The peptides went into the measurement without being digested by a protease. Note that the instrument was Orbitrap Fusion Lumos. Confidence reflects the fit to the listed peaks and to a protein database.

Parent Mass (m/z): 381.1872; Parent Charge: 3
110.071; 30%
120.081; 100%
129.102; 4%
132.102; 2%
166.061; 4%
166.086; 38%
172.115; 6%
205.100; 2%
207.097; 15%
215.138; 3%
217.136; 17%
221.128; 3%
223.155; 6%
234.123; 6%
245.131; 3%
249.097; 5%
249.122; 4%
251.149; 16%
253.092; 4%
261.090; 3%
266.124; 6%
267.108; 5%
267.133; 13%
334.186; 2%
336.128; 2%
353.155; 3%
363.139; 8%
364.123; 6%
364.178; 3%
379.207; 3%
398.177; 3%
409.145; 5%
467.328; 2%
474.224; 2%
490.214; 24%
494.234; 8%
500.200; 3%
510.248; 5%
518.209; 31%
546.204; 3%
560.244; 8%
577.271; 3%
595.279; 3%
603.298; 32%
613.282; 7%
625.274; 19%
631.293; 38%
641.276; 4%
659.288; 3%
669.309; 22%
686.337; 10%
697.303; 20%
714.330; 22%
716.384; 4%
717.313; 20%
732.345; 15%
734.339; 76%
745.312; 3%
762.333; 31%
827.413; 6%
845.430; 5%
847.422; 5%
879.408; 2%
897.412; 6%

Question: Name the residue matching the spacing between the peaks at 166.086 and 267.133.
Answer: The difference is 101.047, which corresponds to threonine (T), residue mass 101.048.

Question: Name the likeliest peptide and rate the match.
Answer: MLHQDHITF
Conf.: near certain

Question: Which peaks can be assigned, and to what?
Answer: {"110.07": "immonium H", "120.08": "immonium F", "166.09": "y1", "217.14": "a2", "245.13": "b2", "249.12": "y2-H2O", "267.13": "y2", "364.18": "b3-H2O", "379.21": "int(LHQ)", "494.23": "int(LHQD)", "510.25": "b4", "518.21": "int(HQDH)", "625.27": "b5", "734.34": "a6", "745.31": "b6-NH3", "762.33": "b6", "879.41": "y7-H2O", "897.41": "y7"}

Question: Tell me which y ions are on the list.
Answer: y1, y2 and y7.

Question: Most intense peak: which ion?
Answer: m/z 120.081: immonium F, the immonium ion of phenylalanine.

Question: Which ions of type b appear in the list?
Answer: b2, b4, b5 and b6.

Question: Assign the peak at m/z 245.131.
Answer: You are looking at b2 at m/z 245.131, which corresponds to the first 2 residues (ML), charge 1+.